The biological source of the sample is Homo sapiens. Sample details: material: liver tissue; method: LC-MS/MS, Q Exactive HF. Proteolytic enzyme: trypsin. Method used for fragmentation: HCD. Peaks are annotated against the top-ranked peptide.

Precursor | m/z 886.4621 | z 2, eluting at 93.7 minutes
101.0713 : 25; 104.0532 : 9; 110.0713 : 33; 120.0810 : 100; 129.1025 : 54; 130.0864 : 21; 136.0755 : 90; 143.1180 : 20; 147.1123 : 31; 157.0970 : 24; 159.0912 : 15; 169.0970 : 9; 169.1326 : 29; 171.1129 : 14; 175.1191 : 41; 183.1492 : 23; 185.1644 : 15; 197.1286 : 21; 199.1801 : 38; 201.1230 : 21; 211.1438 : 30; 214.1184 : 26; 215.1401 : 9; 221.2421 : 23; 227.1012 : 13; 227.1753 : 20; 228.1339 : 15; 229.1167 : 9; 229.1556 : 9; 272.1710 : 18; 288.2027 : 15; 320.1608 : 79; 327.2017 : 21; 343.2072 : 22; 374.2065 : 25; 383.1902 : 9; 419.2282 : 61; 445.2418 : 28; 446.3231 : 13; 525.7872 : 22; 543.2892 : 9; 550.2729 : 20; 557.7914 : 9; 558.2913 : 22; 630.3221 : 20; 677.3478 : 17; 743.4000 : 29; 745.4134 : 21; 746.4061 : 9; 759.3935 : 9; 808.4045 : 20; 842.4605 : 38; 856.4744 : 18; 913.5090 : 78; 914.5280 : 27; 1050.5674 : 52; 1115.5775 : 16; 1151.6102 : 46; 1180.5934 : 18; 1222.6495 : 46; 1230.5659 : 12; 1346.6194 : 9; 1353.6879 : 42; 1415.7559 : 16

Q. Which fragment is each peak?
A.
175.1191  y1
272.1710  y2
343.2072  y3
543.2892  y5
630.3221  y6
743.4000  y7
856.4744  y8
913.5090  y9
1050.5674  y10
525.7872  y10^2+
1151.6102  y11
1222.6495  y12
1353.6879  y13
677.3478  y13^2+
808.4045  y15^2+
157.0970  b1
320.1608  b2
419.2282  b3
550.2729  b4
129.1025  a1
143.1180  int GI-28
169.0970  int AP
171.1129  int GI
199.1801  int IL-28
201.1230  int LS
227.1753  int IL
104.0532  imm(M)
110.0713  imm(H)
136.0755  imm(Y)

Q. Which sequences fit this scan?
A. [Carbamyl]-IYVMATHGILSAEAPR - 0.99

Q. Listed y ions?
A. y1, y2, y3, y5, y6, y7, y8, y9, y10, y11, y12, y13 and y15.

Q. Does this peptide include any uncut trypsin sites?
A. No, none.

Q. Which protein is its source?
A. Phosphoribosyl pyrophosphate synthase-associated protein 1 (PRPSAP1, Q14558), residues 280 to 295.